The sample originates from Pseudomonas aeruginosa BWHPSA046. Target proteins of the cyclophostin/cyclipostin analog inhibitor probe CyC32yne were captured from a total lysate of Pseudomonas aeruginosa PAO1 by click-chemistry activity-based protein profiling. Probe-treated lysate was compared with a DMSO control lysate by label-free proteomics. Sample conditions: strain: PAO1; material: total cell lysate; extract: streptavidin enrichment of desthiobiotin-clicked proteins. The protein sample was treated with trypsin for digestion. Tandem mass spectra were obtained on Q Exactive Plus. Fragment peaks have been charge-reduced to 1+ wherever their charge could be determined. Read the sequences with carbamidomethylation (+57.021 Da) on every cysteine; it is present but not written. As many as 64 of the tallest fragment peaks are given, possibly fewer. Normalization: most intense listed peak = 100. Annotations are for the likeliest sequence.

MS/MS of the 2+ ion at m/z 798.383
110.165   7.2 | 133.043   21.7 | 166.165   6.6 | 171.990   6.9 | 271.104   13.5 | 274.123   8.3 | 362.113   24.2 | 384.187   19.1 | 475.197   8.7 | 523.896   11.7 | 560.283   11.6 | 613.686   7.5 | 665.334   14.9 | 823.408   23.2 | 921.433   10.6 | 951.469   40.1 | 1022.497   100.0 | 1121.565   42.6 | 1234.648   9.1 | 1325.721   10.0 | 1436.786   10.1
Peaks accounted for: 665.334 [y6], 823.408 [y8], 951.469 [y9], 1022.497 [y10], 1121.565 [y11], 1234.648 [y12], 362.113 [b3], 475.197 [b4], 274.123 [int(CL)], 133.043 [imm C(cam)]
Suggested sequence: NSCLVAQSAAGQSFR (confidence 90%)
PTMs: only the fixed ones; Chemical formula: C65H106N22O23S; Intensity explained: 72%; Backbone bonds with an ion: 6 of 14; Neutral mass: 1594.751 Da; Order taken from the database: N1-C3, S8-A9, A10-R15